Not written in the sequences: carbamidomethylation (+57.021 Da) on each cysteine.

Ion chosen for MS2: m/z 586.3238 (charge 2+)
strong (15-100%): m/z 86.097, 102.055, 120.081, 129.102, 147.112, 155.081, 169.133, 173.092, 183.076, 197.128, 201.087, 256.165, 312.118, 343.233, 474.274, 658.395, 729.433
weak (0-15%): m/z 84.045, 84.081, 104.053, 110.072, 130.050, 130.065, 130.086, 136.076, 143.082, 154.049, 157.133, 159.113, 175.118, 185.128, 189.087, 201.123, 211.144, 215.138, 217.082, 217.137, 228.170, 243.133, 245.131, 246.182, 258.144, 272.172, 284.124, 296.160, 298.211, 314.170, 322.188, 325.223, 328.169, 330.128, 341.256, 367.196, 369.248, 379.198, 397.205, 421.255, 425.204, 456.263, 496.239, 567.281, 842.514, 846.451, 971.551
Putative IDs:
1. EAELAALMPVK: 0.99
Mods: none
Calculated monoisotopic mass: 1170.6318 Da
Precursor error: +1.0 ppm
Bond coverage: 8 of 10
Observed mass: 1170.633 Da
Stretches of unproven order: E1-A2, A6-L7
Labelled peaks:
mz,ion
147.112,y1 +K
246.182,y2 +V
343.233,y3 +P
474.274,y4 +M
658.395,y6 +AL
729.433,y7 +A
842.514,y8 +L
971.551,y9 +E
201.087,b2 +EA
330.128,b3 +E
129.102,y1-18
130.086,y1-17
228.170,y2-18
325.223,y3-18
456.263,y4-18
183.076,b2-18
312.118,b3-18
425.204,b4-18
496.239,b5-18
567.281,b6-18
102.055,a1
173.092,a2
143.082,int(AA)
157.133,int(LA-28)
169.133,int(PV-28)
185.128,int(LA)
197.128,int(PV)
215.138,int(EL-28)
217.137,int(LM-28)
243.133,int(EL)
245.131,int(LM)
256.165,int(LAA)
296.160,int(AEL-18)
314.170,int(AEL)
328.169,int(MPV)
369.248,int(LAAL)
84.045,imm. E-18
84.081,imm. K-17
86.097,imm. L/I
104.053,imm. M

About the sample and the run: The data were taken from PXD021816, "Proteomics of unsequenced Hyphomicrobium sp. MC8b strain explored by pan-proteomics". Source species: Hyphomicrobium sp. MC8b. Sample details: strain: MC8b; material: cells; medium: mineral minimal medium; time: exponential phase; genome: PRJEB40967. The protease here was trypsin. MS/MS acquired on Q Exactive HF.